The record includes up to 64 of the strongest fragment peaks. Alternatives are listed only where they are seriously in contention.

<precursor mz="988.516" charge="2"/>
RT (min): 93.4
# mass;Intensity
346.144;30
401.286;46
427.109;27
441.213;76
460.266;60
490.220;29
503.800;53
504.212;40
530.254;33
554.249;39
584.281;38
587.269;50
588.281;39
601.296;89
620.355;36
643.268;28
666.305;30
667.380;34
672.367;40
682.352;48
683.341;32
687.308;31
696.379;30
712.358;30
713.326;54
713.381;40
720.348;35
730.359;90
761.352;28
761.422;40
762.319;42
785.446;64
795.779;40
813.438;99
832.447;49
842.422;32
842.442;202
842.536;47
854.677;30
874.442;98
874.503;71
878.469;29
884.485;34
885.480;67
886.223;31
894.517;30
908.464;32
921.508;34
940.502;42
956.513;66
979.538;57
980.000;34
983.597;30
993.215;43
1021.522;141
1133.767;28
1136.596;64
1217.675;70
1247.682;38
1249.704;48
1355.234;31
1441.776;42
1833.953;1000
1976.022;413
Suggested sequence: AAPM[Oxidation]TLQLIFLDGEEALK [fairly high, 90%]
Modified residues: oxidation on M4; Chemical formula: C89H146N20O28S; Calculated mass: 1975.0336 Da; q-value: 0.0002; Organism: Bos taurus; Residues the ladder does not order: P3-L6, D12-E14, E15-K18
What each peak is: 460.266 -> y4, 601.296 -> b6, 761.352 -> y7, 842.442 -> b8, 874.442 -> y8, 908.464 -> y16-H2O²⁺, 956.513 -> parent-CH4SO²⁺, 980.000 -> parent-NH3²⁺, 1021.522 -> y9, 1247.682 -> y11, 1833.953 -> y16, 1976.022 -> parent

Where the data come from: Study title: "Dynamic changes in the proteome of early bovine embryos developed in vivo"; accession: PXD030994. The biological material was derived from Bos taurus. The study follows proteome changes across preimplantation development of bovine embryos produced in vivo in superovulated, inseminated donor cows. Pools of embryos at successive stages (8-12 cell, morula, compact morula, blastocyst in these runs) were compared by label-free spectral counting, with pairwise comparisons between consecutive stages. Sample details: strain: Holstein (donor dams); material: pooled embryos; setting: developed in vivo; time: 8-12 cell stage. Proteins were digested with trypsin. The mass spectrometer was timsTOF Pro.